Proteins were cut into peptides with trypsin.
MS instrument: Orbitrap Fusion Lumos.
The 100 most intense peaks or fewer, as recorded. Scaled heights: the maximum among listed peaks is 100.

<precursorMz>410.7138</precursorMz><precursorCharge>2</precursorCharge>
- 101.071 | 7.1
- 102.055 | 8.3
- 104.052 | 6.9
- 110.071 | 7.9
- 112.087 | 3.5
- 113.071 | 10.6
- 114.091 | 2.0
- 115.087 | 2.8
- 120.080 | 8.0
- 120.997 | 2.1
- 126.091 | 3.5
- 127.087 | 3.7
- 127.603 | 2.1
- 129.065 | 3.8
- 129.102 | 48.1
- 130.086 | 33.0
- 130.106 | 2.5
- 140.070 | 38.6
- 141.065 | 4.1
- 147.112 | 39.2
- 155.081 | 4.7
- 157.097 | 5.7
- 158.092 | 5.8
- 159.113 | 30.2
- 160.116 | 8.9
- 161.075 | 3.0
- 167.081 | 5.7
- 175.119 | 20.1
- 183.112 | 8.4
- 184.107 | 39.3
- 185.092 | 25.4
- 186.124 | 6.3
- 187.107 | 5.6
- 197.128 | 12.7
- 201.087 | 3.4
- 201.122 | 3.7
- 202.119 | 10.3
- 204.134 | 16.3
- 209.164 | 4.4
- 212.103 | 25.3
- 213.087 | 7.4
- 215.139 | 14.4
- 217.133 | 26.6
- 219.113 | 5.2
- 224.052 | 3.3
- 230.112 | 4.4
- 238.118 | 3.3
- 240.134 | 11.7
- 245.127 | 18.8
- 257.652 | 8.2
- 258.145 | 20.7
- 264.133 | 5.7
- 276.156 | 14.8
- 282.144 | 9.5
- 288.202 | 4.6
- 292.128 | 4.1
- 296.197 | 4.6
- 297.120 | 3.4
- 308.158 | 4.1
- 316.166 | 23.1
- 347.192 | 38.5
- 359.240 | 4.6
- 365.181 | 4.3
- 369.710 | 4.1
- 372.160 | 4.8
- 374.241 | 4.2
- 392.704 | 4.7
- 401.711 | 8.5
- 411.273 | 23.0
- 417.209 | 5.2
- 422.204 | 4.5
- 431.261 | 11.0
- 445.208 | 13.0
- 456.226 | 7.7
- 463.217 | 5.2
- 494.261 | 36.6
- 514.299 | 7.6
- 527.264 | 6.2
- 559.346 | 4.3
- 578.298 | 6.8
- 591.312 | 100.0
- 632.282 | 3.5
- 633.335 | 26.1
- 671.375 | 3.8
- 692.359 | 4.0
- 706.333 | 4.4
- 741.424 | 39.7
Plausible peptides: {"QTPFAEK": 0.99}
PTMs: none | Elemental formula: C37H57N9O12 | Theoretical neutral mass: 819.4127 Da | Share of listed intensity explained: 44% | Bonds covered: 6 of 6 | Residues the ladder does not order: none
What each peak is: 101.071 [a1], 102.055 [imm E], 120.080 [imm F], 129.102 [y1-18], 130.086 [y1-17], 130.106 [y1-18 iso1], 147.112 [y1], 202.119 [a2], 212.103 [b2-18], 213.087 [b2-17], 230.112 [b2], 258.145 [y2-18], 276.156 [y2], 316.166 [int(PFA)], 347.192 [y3], 401.711 [parent-18(2+)], 445.208 [int(PFAE)], 456.226 [b4-18], 494.261 [y4], 527.264 [b5-18], 591.312 [y5], 692.359 [y6]